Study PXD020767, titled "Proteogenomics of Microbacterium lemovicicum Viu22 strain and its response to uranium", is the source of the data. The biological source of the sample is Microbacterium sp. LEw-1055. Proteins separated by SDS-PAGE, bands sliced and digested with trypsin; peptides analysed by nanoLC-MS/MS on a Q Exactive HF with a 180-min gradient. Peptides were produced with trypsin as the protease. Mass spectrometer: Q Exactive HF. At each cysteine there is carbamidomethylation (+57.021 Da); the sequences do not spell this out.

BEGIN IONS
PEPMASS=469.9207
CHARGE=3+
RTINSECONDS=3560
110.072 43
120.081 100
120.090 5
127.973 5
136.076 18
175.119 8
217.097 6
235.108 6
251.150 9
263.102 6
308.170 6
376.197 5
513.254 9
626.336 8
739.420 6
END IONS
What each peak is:
175.119	y1
376.197	y4
513.254	y5
626.336	y6
739.420	y7
263.102	b2
235.108	a2
251.150	LH internal
308.170	GLH internal
110.072	immonium H
120.081	immonium F
Leading candidate: FDVGLHLIHSGGR [confident]
Chemical formula: C63H98N20O17
Precursor mass error: -1.1 ppm
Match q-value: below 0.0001
Order taken from the database: F1-D2, V3-H6, S10-G12